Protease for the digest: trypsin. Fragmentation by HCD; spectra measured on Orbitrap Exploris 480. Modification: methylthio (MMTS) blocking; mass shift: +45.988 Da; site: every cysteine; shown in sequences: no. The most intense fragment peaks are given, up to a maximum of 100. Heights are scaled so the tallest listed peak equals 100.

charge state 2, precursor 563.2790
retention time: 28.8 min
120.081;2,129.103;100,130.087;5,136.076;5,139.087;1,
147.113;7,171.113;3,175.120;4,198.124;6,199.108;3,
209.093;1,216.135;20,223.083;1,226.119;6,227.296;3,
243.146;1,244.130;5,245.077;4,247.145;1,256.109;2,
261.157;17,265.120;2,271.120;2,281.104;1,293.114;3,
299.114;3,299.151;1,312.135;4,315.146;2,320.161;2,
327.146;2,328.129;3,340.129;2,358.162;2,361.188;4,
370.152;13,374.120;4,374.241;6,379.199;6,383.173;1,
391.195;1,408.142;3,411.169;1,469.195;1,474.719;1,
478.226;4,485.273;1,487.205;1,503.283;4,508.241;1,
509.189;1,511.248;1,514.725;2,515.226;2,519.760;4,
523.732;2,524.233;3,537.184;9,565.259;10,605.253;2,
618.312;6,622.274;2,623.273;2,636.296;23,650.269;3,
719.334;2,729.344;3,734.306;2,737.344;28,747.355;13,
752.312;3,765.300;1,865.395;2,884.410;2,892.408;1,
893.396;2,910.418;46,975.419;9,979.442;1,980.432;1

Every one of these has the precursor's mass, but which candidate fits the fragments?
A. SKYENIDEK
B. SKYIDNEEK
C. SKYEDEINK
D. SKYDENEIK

C = SKYEDEINK.

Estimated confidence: very likely, 90%
Peak assignments: 129.10: y1-H2O, 130.09: y1-NH3, 136.08: Y immonium, 147.11: y1, 198.12: b2-H2O, 199.11: b2-NH3, 216.14: b2, 243.15: y2-H2O, 244.13: y2-NH3, 261.16: y2, 312.14: b5++, 358.16: internal-DEI, 361.19: b3-H2O, 374.12: internal-EDE, 374.24: y3, 379.20: b3, 408.14: internal-YED, 485.27: y4-H2O, 487.21: internal-EDEI, 503.28: y4, 508.24: b4, 511.25: y8-NH3++, 519.76: y8++, 537.18: internal-YEDE, 605.25: b5-H2O, 618.31: y5, 623.27: b5, 729.34: y6-H2O, 734.31: b6-H2O, 747.36: y6, 752.31: b6, 865.40: b7, 892.41: y7-H2O, 893.40: y7-NH3, 910.42: y7, 979.44: b8